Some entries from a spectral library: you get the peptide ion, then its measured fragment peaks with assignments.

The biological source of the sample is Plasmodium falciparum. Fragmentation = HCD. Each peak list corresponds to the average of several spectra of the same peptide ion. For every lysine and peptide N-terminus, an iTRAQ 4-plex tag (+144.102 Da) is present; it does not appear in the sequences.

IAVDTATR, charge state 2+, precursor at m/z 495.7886
145.109 120 whole tag
158.092 67 y1-NH3
175.119 88 y1
230.198 35 a1
258.193 53 b1
274.187 32
291.215 158
329.230 50 b2
347.204 31 y3
348.236 33
392.263 132
400.304 61 a3
402.247 38
404.225 77
417.275 35
428.299 66 b3
430.241 30 y4-H2O
441.802 42
448.251 999 y4
473.777 47
473.819 196
486.779 47 prec-H2O(2+)
488.319 153
503.222 146
505.346 118
543.326 460 b4
546.250 38 y5-NH3
563.278 296 y5
604.415 32
626.363 85 b5-H2O
644.376 51 b5
662.347 250 y6
685.326 33
689.358 53
697.402 42 b6-H2O
715.411 30 b6
731.405 51
733.384 986 y7
802.444 33
846.469 869
Posterior probability: 0.99

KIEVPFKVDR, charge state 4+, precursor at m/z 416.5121
145.108 160 whole tag
158.092 59 y1-NH3
175.119 309 y1
195.159 159
209.157 211 b1(2+)
228.182 73
251.701 102
265.698 105 b2(2+)
291.216 312
301.200 66
316.223 188
330.220 448 b3(2+)
348.237 56
365.757 87
379.755 118 b4(2+)
386.288 59
389.215 52 y3
404.744 153 y5(2+)
438.284 110
444.265 70 y6-H2O(2+)
452.266 66
453.270 999 y6(2+)
458.309 156
485.292 230
487.300 57 int. KVD
496.977 53 b9(3+)
502.805 190 y7(2+)
506.980 219
515.332 77
517.322 83 int. PFK
558.320 70 y8-H2O(2+)
567.324 49 y8(2+)
623.869 59 y9(2+)
634.368 80 int. FKVD
659.434 200 b3
661.412 53 y4
731.422 238 int. PFKVD
761.431 167
808.486 54 y5
905.534 98 y6
Posterior probability: 0.99

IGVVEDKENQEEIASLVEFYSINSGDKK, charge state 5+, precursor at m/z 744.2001
136.076 395 imm(Y)
145.108 85 whole tag
282.209 135 y2(2+)
291.215 479 y1
386.289 131 a3
404.299 95
411.749 117 y5(2+)
414.283 178 b3
428.276 98
468.771 288 y6(2+)
499.311 116
513.353 142 b4
515.312 195 b7(2+)
525.313 291 y7(2+)
563.412 788 y2
568.328 108
568.829 708 y8(2+)
576.348 294
579.833 152 b8(2+)
586.847 86
636.854 200 b9(2+)
642.396 92 b5
650.361 709 y9(2+)
662.322 93
690.391 94
700.885 282 b10(2+)
723.895 421 y10(2+)
765.405 278 b11(2+)
788.415 359 y11(2+)
815.931 97
821.420 86 b12-NH3(2+)
822.493 120 y5
829.424 164
829.928 999 b12(2+)
837.951 276 y12(2+)
886.968 220
905.468 98
921.991 156 b14(2+)
936.534 165 y6
956.497 348 b15-H2O(2+)
Posterior probability: 0.99

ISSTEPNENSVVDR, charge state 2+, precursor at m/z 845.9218
110.071 77
145.108 370 whole tag
145.113 132
173.516 175
175.119 449 y1
230.198 165 a1
258.193 286 b1
290.145 76 y2
291.215 310
301.198 77
345.225 117 b2
389.212 80 y3
414.245 118 b3-H2O
424.115 62
432.256 150 b3
497.282 92
504.327 168
509.950 65
515.294 204 b4-H2O
533.302 97 b4
589.799 88
598.806 657
634.349 99 a5
644.338 208 b5-H2O
662.350 372 b5
689.354 93 y6
729.397 100
828.410 77
836.907 203 prec-H2O(2+)
848.451 73
923.456 63
1029.496 999 y9
1052.495 63
1158.536 167 y10
1259.574 142 y11
1304.677 78
1346.604 131 y12
1433.650 397 y13
1546.723 116
1547.707 76
Posterior probability: 0.99

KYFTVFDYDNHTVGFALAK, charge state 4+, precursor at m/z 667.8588
136.076 180 imm(Y)
145.108 139 whole tag
173.128 99
195.158 97
209.156 110 b1(2+)
276.691 120
290.688 119 b2(2+)
291.215 689 y1
350.225 590
362.252 999 y2
364.223 345 b3(2+)
392.731 188
400.749 197
405.741 793 b4-H2O(2+)
414.747 373 b4(2+)
442.268 97
450.284 179
455.276 166 b5-H2O(2+)
464.281 309 b5(2+)
475.336 597 y3
537.814 125 b6(2+)
546.374 524 y4
564.288 109
573.619 132 b11(3+)
591.965 103
592.629 122
595.330 753 b7(2+)
601.298 224
607.302 129 b12(3+)
693.442 249 y5
727.439 122 b3
734.374 351 b9(2+)
750.464 803 y6
791.397 197 b10(2+)
810.477 322 b4-H2O
828.488 128 b4
849.532 450 y7
871.438 118 y14(2+)
927.560 124 b5
950.581 199 y8
Posterior probability: 0.99

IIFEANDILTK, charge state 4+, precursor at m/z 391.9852
102.055 309 imm(E)
103.055 73
141.067 86
145.110 999 whole tag
149.024 83
155.083 120
166.087 60
169.062 84
172.146 51
173.093 46
183.078 102
184.073 91
185.057 55
186.089 153
201.125 178
202.084 101
212.068 46
213.052 44
228.184 60
230.079 261
230.200 187 a1
244.174 45 y3-H2O(2+)
258.195 646 b1
284.090 85
291.217 278 y1
297.122 115
301.117 189 int. AND
317.196 54
358.224 63
366.144 52
369.180 45
371.280 420 b2
374.255 159 y2-H2O
402.250 543
412.150 69
487.340 563 y3-H2O
490.355 87 a3
518.350 127 b3
600.425 93 y4-H2O
647.394 59 b4
Posterior probability: 0.99